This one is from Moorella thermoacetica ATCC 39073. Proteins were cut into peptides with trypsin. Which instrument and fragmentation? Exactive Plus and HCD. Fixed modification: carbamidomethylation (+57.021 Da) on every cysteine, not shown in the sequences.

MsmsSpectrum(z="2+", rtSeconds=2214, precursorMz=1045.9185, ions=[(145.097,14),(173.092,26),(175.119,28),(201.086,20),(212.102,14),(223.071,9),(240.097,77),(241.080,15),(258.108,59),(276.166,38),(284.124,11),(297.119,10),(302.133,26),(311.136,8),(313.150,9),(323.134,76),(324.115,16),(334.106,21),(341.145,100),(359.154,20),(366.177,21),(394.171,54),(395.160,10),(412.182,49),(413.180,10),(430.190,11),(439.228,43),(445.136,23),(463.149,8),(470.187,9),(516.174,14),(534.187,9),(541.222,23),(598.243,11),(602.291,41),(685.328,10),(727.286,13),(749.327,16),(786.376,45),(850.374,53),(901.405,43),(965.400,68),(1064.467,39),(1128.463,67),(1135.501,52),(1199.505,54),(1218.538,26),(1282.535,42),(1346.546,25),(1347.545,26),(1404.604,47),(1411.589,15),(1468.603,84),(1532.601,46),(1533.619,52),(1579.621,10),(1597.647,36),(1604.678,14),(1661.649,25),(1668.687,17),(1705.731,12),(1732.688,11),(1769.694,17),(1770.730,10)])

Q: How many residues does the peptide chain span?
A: A total of 17 residues.

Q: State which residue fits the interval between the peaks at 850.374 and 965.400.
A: Gap 115.026: aspartate (D), residue mass 115.027.

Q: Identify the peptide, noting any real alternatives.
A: EQTAEGEM[+15.9949]AYDTM[+15.9949]YYTR
Match confidence: 0.99

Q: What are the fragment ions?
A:
mz,ion
341.145,b3-H2O+
1468.603,y12-CH4SO+
240.097,b2-H2O+
965.400,y7+
1128.463,y8+
258.108,b2+
1199.505,y9+
850.374,y6+
1135.501,y9-CH4SO+
412.182,b4-H2O+
1532.601,y12+
786.376,y6-CH4SO+
439.228,y3+
901.405,y7-CH4SO+
1282.535,y10-CH4SO+
602.291,y4+
1064.467,y8-CH4SO+
276.166,y2+
1597.647,y13-CH4SO+
175.119,y1+
173.092,int(TA)
302.133,int(TAE)
1347.545,y10+ isotope
1661.649,y13+
1346.546,y10+
541.222,b5-H2O+
334.106,int(GEM[+15.9949])
201.086,int(AE)
359.154,b3+
1668.687,y14-CH4SO+
749.327,y5+
241.080,b2-NH3+
1411.589,y11-CH4SO+
145.097,int(TA-CO)
727.286,b7-H2O+
284.124,int(TAE-H2O)
1732.688,y14+
430.190,b4+
598.243,b6-H2O+
685.328,y5-CH4SO+
463.149,int(EGEM[+15.9949])

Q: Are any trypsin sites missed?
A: No, none.